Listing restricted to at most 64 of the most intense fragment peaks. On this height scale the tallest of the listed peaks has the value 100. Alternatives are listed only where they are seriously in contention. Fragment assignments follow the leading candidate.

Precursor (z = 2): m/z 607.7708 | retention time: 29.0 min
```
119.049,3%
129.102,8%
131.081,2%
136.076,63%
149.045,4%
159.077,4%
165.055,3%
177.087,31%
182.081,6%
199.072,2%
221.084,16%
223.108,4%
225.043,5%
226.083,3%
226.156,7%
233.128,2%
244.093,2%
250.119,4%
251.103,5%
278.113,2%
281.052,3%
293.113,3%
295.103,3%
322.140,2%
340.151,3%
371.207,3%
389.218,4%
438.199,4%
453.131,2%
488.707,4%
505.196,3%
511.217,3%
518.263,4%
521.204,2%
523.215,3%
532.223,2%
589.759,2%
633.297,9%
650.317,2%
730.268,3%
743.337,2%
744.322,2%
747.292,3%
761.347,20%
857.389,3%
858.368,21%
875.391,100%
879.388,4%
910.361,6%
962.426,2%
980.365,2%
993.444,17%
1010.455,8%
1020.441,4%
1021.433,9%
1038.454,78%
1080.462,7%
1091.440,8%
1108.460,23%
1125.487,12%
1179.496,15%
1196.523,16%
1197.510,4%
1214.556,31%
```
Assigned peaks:
m/z 177.087: y2 +SA
m/z 340.151: y3 +Y
m/z 226.156: b2 +KP
m/z 389.218: b3 +Y
m/z 518.263: b4 +E
m/z 761.347: b6 +DQ
m/z 875.391: b7 +N
m/z 438.199: b7 2+
m/z 1038.454: b8 +Y
m/z 1125.487: b9 +S
m/z 159.077: y2-H2O
m/z 322.140: y3-H2O
m/z 371.207: b3-H2O
m/z 743.337: b6-H2O
m/z 744.322: b6-NH3
m/z 858.368: b7-NH3
m/z 1020.441: b8-H2O
m/z 1021.433: b8-NH3
m/z 511.217: b8-NH3 2+
m/z 1108.460: b9-NH3
m/z 1010.455: a8
m/z 223.108: int(YS-CO)
m/z 244.093: int(DQ)
m/z 250.119: int(NY-CO)
m/z 251.103: int(YS)
m/z 278.113: int(NY)
m/z 293.113: int(YE)
m/z 505.196: int(PYED)
m/z 521.204: int(DQNY)
m/z 747.292: int(PYEDQN)
m/z 136.076: Y immonium
Sequences that fit: {"KPYEDQNYSA": 0.99}
Modified residues: none; Molecular formula: C53H75N13O20; Monoisotopic mass: 1213.5251 Da; Error: +1.6 ppm; Share of listed intensity explained: 68%; Cleavages seen: 7 of 9; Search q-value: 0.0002; Species: Homo sapiens

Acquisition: Species: Homo sapiens. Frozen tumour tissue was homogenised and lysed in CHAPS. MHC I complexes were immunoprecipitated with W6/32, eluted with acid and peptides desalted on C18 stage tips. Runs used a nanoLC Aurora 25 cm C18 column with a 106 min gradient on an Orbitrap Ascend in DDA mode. Recorded for this sample: material: primary tumor tissue (large intestine); clinical group: mucinous adenocarcinoma; extract: HLA class I peptides (W6/32 immunoprecipitation). No protease was added before measurement. Instrument for these spectra: Orbitrap Ascend.